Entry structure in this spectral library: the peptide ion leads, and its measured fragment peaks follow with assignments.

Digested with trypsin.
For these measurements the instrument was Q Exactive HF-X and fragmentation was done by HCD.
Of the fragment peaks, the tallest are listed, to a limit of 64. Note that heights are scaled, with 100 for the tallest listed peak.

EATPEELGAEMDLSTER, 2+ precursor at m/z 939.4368
120.0827	44	?
129.1041	12	?
147.1149	10	?
175.1212	10	y_1
187.0736	13	?
201.0903	14	b_2
213.1624	13	?
227.1058	18	?
249.1260	13	?
262.1222	21	?
300.9286	13	?
301.1554	24	?
309.1851	100	?
356.1501	33	int(PEE)
388.2613	10	?
400.2189	20	?
417.1447	10	?
434.1726	23	?
469.2341	16	int(PEEL)
514.2712	19	?
605.3359	12	y_5
661.3418	17	?
662.2785	12	?
722.8523	15	?
765.0616	12	?
770.7344	18	?
771.0699	32	?
771.4023	21	?
780.3693	10	y_14-NH3^2
788.8726	58	y_14^2
808.8849	24	?
839.3959	12	y_15^2
851.4078	11	y_7
865.4332	31	?
865.9030	12	y_16-H2O^2
866.4224	17	?
871.3928	10	?
898.4119	13	?
902.5034	26	?
921.4578	9	?
930.4348	15	p-H2O^2
930.9309	26	p-NH3^2
980.4558	49	y_8
1001.5765	13	?
1002.5819	16	?
1013.4451	9	?
1051.4879	14	y_9
1052.4805	22	?
1062.4896	16	?
1063.5178	10	?
1108.5090	62	y_10
1117.5221	65	?
1151.5518	11	?
1203.6488	10	?
1204.6516	16	?
1216.5902	27	?
1217.5576	18	?
1219.5930	11	?
1221.5952	26	y_11
1345.6378	27	?
1350.6458	14	y_12
1389.7383	10	?
1576.7429	16	y_14
1577.7253	13	?
Probability correct: 99%

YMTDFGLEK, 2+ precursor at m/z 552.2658
102.0567	6	imm. E
104.0546	15	imm. M
110.0731	5	?
115.0883	7	?
119.0511	6	?
120.0826	42	imm. F
129.1041	28	y_1-H2O
130.0885	9	y_1-NH3
136.0775	100	imm. Y
143.0833	9	?
143.1198	13	int(GL-CO)
147.1147	16	y_1
157.0989	5	?
171.1150	12	int(GL)
174.0940	5	?
175.1216	16	?
177.1048	28	int(FG-CO)
183.1514	5	?
187.1105	7	?
187.1468	5	?
189.0716	5	?
197.1310	9	?
201.1245	5	?
205.1000	10	int(FG)
215.1417	8	int(LE-CO)
219.1158	92	?
223.1109	9	?
233.0958	5	?
240.1374	5	?
243.1355	5	int(LE)
251.1055	9	?
258.1478	11	y_2-H2O
267.1195	65	a_2
276.1589	12	y_2
284.2007	6	?
295.1146	9	b_2
340.1957	6	?
389.2489	6	y_3
417.2530	6	?
421.1756	5	int(TDFG)
435.2797	5	?
446.2660	11	y_4
503.3273	5	?
534.2613	11	?
548.2834	6	?
549.3232	8	?
593.3378	29	y_5
621.3440	24	?
708.3668	12	y_6
717.4566	5	?
723.4332	6	?
736.3990	7	?
748.4064	12	?
749.3977	6	?
804.4927	7	?
809.4144	59	y_7
819.4367	13	?
825.4394	5	?
852.4729	8	?
861.5178	24	?
922.4506	7	y_8-H2O
939.5092	9	?
940.4603	17	y_8
971.5356	5	?
Probability correct: 99%